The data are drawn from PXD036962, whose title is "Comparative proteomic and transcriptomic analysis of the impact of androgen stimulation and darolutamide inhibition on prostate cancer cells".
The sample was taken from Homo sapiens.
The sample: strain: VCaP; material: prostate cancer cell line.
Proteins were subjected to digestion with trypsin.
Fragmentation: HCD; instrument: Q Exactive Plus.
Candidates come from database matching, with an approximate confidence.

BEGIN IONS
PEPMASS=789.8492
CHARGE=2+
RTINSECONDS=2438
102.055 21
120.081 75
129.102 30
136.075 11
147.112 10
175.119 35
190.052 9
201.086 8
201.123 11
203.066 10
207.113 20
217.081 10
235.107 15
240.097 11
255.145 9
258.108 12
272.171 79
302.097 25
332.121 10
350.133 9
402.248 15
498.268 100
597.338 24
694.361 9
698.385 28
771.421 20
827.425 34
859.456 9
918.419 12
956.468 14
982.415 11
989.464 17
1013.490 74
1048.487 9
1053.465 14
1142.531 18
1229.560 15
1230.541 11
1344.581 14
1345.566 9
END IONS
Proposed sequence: FSDSEGEETVPEPR
Confidence: very high
Next best: none close
Mods: none; Formula: C66H99N17O28; Calculated mass: 1577.6845 Da; Backbone bonds with an ion: 11 of 13; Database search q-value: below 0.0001; Protein: Battenin (CLN3, Q13286); Species: Homo sapiens; Residues the ladder does not order: F1-S2, P11-E12
Fragment assignments: imm(E) 102.055, imm(F) 120.081, y1 175.119, internal TV 201.123, internal SD 203.066, a2 207.113, internal SE 217.081, b2 235.107, y2-NH3 255.145, y2 272.171, b3-H2O 332.121, b3 350.133, y4 498.268, y5 597.338, y6 698.385, y7 827.425, y8 956.468, y9 1013.490, y10 1142.531, y11 1229.560, y12 1344.581